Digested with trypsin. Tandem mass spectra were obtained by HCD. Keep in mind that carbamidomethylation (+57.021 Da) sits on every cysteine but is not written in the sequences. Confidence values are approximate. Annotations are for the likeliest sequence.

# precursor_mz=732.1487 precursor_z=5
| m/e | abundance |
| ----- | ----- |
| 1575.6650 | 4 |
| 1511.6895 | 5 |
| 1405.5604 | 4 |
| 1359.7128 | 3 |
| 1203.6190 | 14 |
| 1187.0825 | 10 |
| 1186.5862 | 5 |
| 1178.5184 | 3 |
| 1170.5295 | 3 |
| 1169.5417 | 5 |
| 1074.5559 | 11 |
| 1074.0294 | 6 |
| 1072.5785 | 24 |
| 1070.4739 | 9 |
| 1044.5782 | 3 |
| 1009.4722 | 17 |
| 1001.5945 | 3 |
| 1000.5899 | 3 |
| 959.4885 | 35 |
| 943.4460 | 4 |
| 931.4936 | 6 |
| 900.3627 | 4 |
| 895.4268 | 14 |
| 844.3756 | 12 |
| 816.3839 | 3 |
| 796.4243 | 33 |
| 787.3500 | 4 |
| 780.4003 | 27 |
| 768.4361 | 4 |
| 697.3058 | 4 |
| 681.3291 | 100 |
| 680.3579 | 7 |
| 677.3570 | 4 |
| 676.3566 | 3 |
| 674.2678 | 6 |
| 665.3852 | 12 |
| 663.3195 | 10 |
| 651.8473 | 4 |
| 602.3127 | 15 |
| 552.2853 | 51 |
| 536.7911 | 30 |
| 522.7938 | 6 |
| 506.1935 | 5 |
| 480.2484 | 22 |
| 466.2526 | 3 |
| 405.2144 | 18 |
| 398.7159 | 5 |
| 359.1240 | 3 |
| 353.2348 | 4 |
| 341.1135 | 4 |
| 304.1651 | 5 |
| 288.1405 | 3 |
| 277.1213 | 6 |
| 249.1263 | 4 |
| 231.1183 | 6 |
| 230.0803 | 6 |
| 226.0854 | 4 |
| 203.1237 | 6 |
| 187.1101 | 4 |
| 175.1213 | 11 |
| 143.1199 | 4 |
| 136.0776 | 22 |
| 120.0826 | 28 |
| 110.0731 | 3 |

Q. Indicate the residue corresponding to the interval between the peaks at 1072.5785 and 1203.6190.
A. The observed gap, 131.0405, agrees with the residue mass of methionine (M), 131.0405.

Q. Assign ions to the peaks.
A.
y5	681.3291
y4	552.2853
b9	959.4885
b8	796.4243
b10++	536.7911
Imm-F	120.0826
y6	780.4003
b10	1072.5785
Imm-Y	136.0776
b9++	480.2484
y3	405.2144
y8	1009.4722
b11++	602.3127
b11	1203.6190
y7	895.4268
b7	665.3852
y1	175.1213
b21++ 13C	1187.0825
y5-H2O	663.3195
b13++	680.3579
int(EF)	277.1213
a9	931.4936
int(ND)	230.0803
int(MV-CO)	203.1237
int(MV)	231.1183
y2	304.1651
b8++	398.7159
b21++	1186.5862
y12	1511.6895
int(FEND)	506.1935
int(FT)	249.1263
int(END-H2O)	341.1135
b3	353.2348
b12++	651.8473
b13	1359.7128
int(MVG)	288.1405
int(END)	359.1240
Imm-H	110.0731
a10	1044.5782

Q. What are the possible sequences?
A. PVRPSGAMYLMVGIEMEHFPEFENDVEFTER
Reliability: 99%

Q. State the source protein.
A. Tyrosine aminotransferase (TAT, P17735), residues 365 to 395.

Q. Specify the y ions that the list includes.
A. y1, y2, y3, y4, y5, y6, y7, y8 and y12.

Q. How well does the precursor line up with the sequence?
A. The computed m/z is 732.1430; the error is therefore +7.8 ppm.